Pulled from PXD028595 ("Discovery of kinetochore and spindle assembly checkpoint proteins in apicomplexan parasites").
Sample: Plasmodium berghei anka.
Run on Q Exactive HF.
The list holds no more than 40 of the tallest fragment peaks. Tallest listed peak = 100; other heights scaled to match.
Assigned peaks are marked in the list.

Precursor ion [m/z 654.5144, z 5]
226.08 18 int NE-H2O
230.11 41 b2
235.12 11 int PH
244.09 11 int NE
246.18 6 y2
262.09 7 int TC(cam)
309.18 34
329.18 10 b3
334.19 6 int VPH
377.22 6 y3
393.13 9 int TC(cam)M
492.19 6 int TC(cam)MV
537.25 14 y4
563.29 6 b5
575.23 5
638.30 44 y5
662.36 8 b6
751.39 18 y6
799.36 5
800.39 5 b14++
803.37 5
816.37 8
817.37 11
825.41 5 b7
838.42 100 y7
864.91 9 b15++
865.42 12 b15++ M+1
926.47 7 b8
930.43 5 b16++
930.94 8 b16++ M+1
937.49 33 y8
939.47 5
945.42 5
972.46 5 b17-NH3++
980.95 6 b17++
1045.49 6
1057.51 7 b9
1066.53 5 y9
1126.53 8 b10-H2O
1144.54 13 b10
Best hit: TQVPHVYTMSPTKEEMTQNEVSITC(cam)MVK
ID confidence: 99%
Elemental formula: C138H226N36O47S4
Calculated monoisotopic mass: 3267.5284 Da
Precursor error: +2.2 ppm
Share of listed intensity explained: 84%
Cleavages seen: 20 of 27
Neutral mass: 3267.536 Da
Residues whose order the peaks leave open: T1-Q2, P4-H5, P11-E14, Q18-N19, V27-K28